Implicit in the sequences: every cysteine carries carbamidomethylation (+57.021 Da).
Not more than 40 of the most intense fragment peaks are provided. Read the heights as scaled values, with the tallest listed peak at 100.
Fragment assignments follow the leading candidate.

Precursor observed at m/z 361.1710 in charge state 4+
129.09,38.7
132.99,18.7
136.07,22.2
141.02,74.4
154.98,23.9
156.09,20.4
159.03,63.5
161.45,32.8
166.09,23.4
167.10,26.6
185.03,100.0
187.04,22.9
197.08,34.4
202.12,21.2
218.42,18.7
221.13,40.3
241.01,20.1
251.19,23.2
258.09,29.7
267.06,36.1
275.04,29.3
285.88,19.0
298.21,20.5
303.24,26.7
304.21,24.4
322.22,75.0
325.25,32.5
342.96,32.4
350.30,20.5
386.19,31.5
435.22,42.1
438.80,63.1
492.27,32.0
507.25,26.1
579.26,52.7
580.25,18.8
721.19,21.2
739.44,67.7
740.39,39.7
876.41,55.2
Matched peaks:
- a2, 159.03
- y1-H2O, 167.10
- y1, 185.03
- b2, 187.04
- y3^2, 218.42
- y2, 322.22
- y3, 435.22
- y7^2, 438.80
- y4, 492.27
- y8^2, 507.25
- y5, 579.26
- y5 M+1, 580.25
- y6, 739.44
- y6 M+1, 740.39
- y7, 876.41
Top hit: GEIEHHCSGLHR[Label:13C(6)15N(4)]
Estimated confidence: 99%
Molecular formula: C52[13C]6H90N18[15N]4O19S; Matched intensity: 50%; Backbone bonds with an ion: 9 of 11; Protein: Golgi apparatus protein 1 (GLG1, Q92896); Location: 446-457; Measured neutral mass: 1440.655 Da; Order not shown by the fragments: G1-E2, I3-E4

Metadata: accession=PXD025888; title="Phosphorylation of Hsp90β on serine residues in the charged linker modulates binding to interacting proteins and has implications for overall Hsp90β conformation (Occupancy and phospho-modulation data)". Taxon: Homo sapiens. Acquisition was done on Orbitrap Fusion. Fragment tolerance: 0.5 m/z.